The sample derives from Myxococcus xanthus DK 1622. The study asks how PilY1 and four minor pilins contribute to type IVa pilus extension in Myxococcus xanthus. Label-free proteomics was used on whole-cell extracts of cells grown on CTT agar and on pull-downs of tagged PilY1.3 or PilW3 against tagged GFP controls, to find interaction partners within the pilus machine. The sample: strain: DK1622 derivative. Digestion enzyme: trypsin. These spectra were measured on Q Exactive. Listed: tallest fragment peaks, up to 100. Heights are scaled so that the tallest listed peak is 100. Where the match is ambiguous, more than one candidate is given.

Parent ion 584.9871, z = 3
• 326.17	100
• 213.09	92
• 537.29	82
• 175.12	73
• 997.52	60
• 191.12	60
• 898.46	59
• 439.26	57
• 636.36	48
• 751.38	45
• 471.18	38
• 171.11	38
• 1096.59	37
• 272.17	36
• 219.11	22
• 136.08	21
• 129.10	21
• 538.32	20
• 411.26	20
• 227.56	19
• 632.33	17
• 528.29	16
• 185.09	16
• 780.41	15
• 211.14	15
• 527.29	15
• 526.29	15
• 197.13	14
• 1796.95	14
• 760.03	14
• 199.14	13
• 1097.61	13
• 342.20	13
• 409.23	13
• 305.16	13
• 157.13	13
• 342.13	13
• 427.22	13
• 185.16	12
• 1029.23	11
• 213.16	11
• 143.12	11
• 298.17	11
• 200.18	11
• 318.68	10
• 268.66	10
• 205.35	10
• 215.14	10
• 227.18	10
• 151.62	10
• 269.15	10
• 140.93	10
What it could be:
- FAPDLLVVFDVGAHPR 99%
PTMs: none
Chemical formula: C83H125N21O21
Calculated monoisotopic mass: 1751.9359 Da
Intensity explained: 65%
Source protein: Putative restriction endonuclease domain-containing protein (MXAN_1198, Q1DD16)
Protein's organism: Myxococcus xanthus
Precursor neutral mass: 1751.939 Da
Ions assigned:
175.12,y1
272.17,y2
409.23,y3
537.29,y5
269.15,y5²⁺
636.36,y6
318.68,y6²⁺
751.38,y7
898.46,y8
997.52,y9
1096.59,y10
219.11,b2
191.12,a2
185.09,int PD-CO
185.16,int LV-CO
199.14,int VV
213.09,int PD
213.16,int LV
227.18,int LL
326.17,int PDL
342.20,int DLL
439.26,int PDLL